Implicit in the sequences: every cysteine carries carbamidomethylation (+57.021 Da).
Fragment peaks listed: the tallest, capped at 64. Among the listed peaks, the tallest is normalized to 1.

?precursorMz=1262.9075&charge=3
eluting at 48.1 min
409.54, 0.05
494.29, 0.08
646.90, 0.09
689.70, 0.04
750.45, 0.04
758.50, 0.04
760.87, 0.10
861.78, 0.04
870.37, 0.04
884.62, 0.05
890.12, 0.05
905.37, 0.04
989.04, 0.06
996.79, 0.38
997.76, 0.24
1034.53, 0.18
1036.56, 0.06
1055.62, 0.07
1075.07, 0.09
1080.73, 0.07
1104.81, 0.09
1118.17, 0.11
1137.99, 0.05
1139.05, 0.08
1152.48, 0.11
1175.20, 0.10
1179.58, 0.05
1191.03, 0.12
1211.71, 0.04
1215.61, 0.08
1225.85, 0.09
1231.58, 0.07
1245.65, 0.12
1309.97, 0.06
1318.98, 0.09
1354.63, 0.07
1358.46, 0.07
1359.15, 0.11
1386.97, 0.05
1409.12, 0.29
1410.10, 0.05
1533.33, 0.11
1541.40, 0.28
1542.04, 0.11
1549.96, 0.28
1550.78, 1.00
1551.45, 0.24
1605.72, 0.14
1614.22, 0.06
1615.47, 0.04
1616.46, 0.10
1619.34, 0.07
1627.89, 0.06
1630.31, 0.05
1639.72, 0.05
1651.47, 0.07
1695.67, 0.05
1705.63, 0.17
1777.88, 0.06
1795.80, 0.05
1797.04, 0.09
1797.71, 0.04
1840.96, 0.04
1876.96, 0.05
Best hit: CSLQAEPGQTPESQGGPAPEMDNLMDMLANTQGRR
Confidence: highly likely, 90%
Runners-up: n/a
Modified residues: only the fixed ones
Molecular formula: C152H248N48O57S4
Error: +3.7 ppm
Intensity explained: 26%
Bonds covered: 9 of 34
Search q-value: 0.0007
Measured neutral mass: 3785.701 Da
Order not shown by the fragments: C1-A5, P7-Q9, E12-G16, P17-A18, P19-D22, N23-L24, M25-R35
Fragment ions: 646.90: y11(2+) | 760.87: y13(2+) | 996.79: y17(2+) | 1080.73: y19(2+) | 1152.48: b11-17 | 1309.97: y24(2+) | 1358.46: y25(2+) | 1409.12: y26(2+) | 1549.96: y29(2+) | 1605.72: y30-17(2+) or y30-18(2+) | 1614.22: y30(2+) | 1777.88: b18-18 | 1795.80: b18 | 1876.96: y16-18

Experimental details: The sample analysed here came from Rattus norvegicus. For digestion, trypsin was used. The spectra were recorded on LTQ Orbitrap Velos. Fragment tolerance: 0.5 m/z.